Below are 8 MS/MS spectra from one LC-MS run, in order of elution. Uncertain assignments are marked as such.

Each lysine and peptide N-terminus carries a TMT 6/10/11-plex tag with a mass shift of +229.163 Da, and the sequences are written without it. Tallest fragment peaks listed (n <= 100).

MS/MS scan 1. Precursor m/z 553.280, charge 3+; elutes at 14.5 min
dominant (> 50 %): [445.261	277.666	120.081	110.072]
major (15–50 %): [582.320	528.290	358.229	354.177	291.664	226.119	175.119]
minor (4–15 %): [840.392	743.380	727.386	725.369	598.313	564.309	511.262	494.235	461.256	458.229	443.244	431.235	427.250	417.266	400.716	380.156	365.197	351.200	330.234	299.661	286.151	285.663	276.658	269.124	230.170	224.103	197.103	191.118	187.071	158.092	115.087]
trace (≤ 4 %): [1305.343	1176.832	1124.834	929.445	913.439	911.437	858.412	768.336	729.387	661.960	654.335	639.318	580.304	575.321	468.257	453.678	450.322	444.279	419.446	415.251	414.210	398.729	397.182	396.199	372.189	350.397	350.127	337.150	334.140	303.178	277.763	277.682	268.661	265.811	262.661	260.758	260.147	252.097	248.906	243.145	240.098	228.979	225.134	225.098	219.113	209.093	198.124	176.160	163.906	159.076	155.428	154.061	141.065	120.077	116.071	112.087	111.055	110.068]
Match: none found

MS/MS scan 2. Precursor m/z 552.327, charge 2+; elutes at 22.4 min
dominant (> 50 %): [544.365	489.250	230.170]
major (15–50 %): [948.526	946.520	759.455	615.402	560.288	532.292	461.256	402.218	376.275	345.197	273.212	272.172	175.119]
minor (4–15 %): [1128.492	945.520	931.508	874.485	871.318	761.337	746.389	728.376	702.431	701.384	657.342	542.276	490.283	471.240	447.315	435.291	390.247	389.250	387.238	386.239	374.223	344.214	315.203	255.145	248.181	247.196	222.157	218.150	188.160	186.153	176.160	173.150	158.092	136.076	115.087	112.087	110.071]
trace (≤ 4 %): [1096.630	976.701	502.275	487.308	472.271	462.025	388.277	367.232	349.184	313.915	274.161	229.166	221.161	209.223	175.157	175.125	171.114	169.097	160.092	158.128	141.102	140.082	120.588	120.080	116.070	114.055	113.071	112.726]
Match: N[Deamidated]GSAPAK 0.99
Molecular formula: C42[13C]8H84N10[15N]2O15
Intensity explained: 57%
Fragment assignments:
376.275	y1 +K
447.315	y2 +A
544.365	y3 +P
615.402	y4 +A
702.431	y5 +S
759.455	y6 +G
345.197	b1 +N[Deamidated]
402.218	b2 +G
489.250	b3 +S
560.288	b4 +A
657.342	b5 +P
728.376	b6 +A
471.240	b3-H2O
542.276	b4-H2O
374.223	a2
461.256	a3
532.292	a4
141.102	AP-CO internal
169.097	AP internal
230.170	tag ion

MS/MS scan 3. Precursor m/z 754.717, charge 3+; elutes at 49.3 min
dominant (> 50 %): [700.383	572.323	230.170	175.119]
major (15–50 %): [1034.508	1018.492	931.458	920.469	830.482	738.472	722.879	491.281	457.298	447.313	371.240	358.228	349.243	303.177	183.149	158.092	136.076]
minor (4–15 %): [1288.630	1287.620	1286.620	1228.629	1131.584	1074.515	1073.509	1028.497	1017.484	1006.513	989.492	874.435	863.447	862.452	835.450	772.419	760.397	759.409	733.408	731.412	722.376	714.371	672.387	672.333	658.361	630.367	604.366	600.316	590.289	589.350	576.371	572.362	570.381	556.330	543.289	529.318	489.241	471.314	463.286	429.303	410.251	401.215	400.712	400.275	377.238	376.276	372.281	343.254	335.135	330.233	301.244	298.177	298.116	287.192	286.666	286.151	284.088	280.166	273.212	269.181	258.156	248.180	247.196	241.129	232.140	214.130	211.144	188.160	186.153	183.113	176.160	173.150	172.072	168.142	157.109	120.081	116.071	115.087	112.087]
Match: QVDQYGNPISGGGGLTGEAGR 0.99
Molecular formula: C92[13C]4H153N28[15N]O34
Intensity explained: 56%
Peptide ends: one end was not made by the enzyme
Fragment assignments:
175.119	y1 +R
232.140	y2 +G
303.177	y3 +A
489.241	y5 +GE
590.289	y6 +T
760.397	y8 +GL
874.435	y10 +GG
931.458	y11 +G
1018.492	y12 +S
1228.629	y14 +PI
358.228	b1 +Q
457.298	b2 +V
572.323	b3 +D
700.383	b4 +Q
863.447	b5 +Y
920.469	b6 +G
1034.508	b7 +N
157.109	y1-H2O
158.092	y1-NH3
214.130	y2-H2O
286.151	y3-NH3
1017.484	b7-NH3
330.233	a1
429.303	a2
672.387	a4
835.450	a5
1006.513	a7
172.072	GN internal
183.149	PI-CO internal
211.144	PI internal
280.166	PIS-H2O internal
298.177	PIS internal
335.135	YGN internal
112.087	R-NH3 immonium
136.076	Y immonium
230.170	tag ion

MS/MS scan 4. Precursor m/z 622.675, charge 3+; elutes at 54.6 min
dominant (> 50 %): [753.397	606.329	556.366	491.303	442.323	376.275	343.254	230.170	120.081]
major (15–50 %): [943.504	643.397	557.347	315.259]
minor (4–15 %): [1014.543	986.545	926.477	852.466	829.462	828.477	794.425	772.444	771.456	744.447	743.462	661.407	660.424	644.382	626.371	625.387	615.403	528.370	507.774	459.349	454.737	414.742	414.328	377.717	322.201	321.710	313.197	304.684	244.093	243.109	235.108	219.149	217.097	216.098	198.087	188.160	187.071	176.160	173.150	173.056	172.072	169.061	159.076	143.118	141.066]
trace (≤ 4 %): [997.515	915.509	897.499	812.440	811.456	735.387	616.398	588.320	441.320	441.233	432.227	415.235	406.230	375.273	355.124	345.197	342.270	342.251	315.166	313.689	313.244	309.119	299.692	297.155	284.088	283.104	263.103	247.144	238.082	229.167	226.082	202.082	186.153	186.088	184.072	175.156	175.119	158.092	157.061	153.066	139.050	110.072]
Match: IVNSQGN[Deamidated]AVFDDK 0.70; alternatively IVNSQ[Deamidated]GNAVFDDK 0.15
Too few site-determining ions to place the modification firmly.
Species: Pisum sativum
Fragment assignments for the leading candidate:
376.275	y1 +K
491.303	y2 +D
606.329	y3 +D
753.397	y4 +F
852.466	y5 +V
343.254	b1 +I
442.323	b2 +V
556.366	b3 +N
643.397	b4 +S
771.456	b5 +Q
828.477	b6 +G
943.504	b7 +N[Deamidated]
1014.543	b8 +A
588.320	y3-H2O
735.387	y4-H2O
625.387	b4-H2O
626.371	b4-NH3
811.456	b6-NH3
926.477	b7-NH3
997.515	b8-NH3
315.259	a1
414.328	a2
528.370	a3
615.403	a4
743.462	a5
915.509	a7
986.545	a8
158.092	QG-CO internal
159.076	N[Deamidated]A-CO internal
173.056	GN[Deamidated] internal
184.072	NS-H2O internal
186.088	QG internal
187.071	N[Deamidated]A internal
198.087	SQ-H2O internal
202.082	NS internal
216.098	SQ internal
219.149	VF-CO internal
235.108	FD-CO internal
244.093	GN[Deamidated]A internal
247.144	VF internal
263.103	FD internal
120.081	F immonium
230.170	tag ion

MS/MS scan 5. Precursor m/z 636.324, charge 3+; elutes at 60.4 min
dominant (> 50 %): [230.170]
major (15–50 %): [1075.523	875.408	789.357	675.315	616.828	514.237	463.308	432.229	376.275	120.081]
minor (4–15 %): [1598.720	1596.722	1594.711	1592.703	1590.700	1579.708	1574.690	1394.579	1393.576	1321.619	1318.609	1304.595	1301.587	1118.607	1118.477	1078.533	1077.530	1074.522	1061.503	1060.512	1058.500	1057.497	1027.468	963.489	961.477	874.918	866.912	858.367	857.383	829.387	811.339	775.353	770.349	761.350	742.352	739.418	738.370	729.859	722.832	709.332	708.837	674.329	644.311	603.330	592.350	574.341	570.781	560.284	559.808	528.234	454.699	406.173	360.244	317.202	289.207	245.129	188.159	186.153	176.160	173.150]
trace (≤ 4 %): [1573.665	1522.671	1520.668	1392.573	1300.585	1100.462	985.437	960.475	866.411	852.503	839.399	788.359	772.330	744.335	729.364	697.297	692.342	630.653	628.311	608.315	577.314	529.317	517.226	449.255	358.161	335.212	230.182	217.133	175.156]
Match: no confident match

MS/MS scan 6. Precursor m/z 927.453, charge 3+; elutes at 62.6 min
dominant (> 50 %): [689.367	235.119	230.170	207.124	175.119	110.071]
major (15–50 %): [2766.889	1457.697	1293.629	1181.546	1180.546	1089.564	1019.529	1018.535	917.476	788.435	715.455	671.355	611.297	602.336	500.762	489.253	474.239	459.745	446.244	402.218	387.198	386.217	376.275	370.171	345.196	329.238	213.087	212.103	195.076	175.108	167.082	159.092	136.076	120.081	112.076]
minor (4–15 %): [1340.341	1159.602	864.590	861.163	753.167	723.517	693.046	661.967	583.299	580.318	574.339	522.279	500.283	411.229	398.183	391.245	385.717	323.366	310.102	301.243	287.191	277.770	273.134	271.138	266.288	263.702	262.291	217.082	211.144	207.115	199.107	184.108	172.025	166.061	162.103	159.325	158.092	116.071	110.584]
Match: GDSISVETAPHYLTFSSEEIPDR as its M+1 isotope 0.90
Molecular formula: C119[13C]4H188N29[15N]O43
Intensity explained: 47%
Species: Pisum sativum
Fragment assignments:
175.119	y1 +R
387.198	y3 +PD
500.283	y4 +I
1180.546	y10
1293.629	y11 +L
287.191	b1 +G
402.218	b2 +D
489.253	b3 +S
602.336	b4 +I
689.367	b5 +S
788.435	b6 +V
917.476	b7 +E
1018.535	b8 +T
1089.564	b9 +A
158.092	y1-NH3
370.171	y3-NH3
671.355	b5-H2O
574.339	a4
398.183	PHY internal
110.071	H immonium
120.081	F immonium
136.076	Y immonium
230.170	tag ion
1019.529	b8 iso1
1181.546	y10 iso1

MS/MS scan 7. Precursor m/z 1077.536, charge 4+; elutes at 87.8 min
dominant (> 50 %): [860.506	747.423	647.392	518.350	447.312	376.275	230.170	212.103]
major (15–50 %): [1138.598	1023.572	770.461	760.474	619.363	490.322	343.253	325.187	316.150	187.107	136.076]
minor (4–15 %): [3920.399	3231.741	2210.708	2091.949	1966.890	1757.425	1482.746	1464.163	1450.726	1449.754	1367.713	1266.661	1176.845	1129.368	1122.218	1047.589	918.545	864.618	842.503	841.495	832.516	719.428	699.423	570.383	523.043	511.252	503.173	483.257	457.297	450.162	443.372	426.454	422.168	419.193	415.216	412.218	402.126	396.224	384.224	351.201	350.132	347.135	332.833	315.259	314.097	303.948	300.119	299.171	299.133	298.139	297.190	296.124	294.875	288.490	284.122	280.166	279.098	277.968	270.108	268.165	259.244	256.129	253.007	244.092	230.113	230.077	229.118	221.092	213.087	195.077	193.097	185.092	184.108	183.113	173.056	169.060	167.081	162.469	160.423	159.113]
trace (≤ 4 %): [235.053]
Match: LFEQIYDQTDGGDGYVSVEVSPNLADDTEGTIEAAK as its M+2 isotope 0.95
Molecular formula: C182[13C]8H292N42[15N]2O69
Intensity explained: 74%
Species: Pisum sativum
Fragment assignments:
376.275	y1 +K
447.312	y2 +A
518.350	y3 +A
647.392	y4 +E
760.474	y5 +I
918.545	y7 +GT
1047.589	y8 +E
343.253	b1 +L
490.322	b2 +F
619.363	b3 +E
747.423	b4 +Q
860.506	b5 +I
1023.572	b6 +Y
1138.598	b7 +D
1266.661	b8 +Q
1367.713	b9 +T
842.503	b5-H2O
315.259	a1
719.428	a4
832.516	a5
159.113	VS-CO internal
167.081	SP-H2O internal
173.056	DG internal
184.108	PN-CO internal
185.092	SP internal
187.107	VS internal
193.097	GY-CO internal
212.103	PN internal
221.092	GY internal
229.118	VE internal
230.077	DGG internal
230.113	QT internal
244.092	DQ internal
279.098	YD internal
298.139	SVE-H2O internal
299.133	SPN internal
299.171	NLA internal
316.150	SVE internal
325.187	PNL internal
396.224	PNLA internal
412.218	SPNL internal
415.216	VSVE internal
511.252	PNLAD internal
136.076	Y immonium
230.170	tag ion

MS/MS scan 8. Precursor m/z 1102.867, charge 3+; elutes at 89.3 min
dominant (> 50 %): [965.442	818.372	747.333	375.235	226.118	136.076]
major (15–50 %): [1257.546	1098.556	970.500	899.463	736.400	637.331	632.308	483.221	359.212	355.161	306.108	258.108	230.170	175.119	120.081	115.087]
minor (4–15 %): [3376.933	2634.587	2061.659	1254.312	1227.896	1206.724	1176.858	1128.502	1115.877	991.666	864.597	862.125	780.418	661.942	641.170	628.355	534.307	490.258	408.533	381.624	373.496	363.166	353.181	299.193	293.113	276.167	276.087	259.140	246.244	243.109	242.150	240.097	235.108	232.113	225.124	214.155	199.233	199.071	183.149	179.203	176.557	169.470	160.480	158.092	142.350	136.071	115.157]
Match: ESADDAFYELQNPQEQIQAYVFDVTR as its M+1 isotope 0.95
Molecular formula: C144[13C]4H218N35[15N]O50
Intensity explained: 72%
Species: Pisum sativum
Fragment assignments:
175.119	y1 +R
276.167	y2 +T
375.235	y3 +V
490.258	y4 +D
637.331	y5 +F
736.400	y6 +V
899.463	y7 +Y
970.500	y8 +A
1098.556	y9 +Q
359.212	b1 +E
632.308	b4 +SAD
747.333	b5 +D
818.372	b6 +A
965.442	b7 +F
1128.502	b8 +Y
1257.546	b9 +E
158.092	y1-NH3
259.140	y2-NH3
214.155	LQ-CO internal
226.118	PQ internal
235.108	AY internal
240.097	QE-H2O internal
242.150	LQ internal
243.109	QN internal
258.108	QE internal
293.113	YE internal
355.161	PQE internal
363.166	QAY internal
483.221	PQEQ internal
120.081	F immonium
136.076	Y immonium
230.170	tag ion

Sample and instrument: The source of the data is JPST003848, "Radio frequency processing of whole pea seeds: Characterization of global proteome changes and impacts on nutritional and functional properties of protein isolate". The sample is from Lathyrus oleraceus subsp. oleraceus. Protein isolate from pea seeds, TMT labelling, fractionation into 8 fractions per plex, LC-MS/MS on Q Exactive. Sample conditions: material: seed protein isolate. Enzymatic digestion was performed using trypsin. Instrument: Q Exactive; fragmentation: HCD.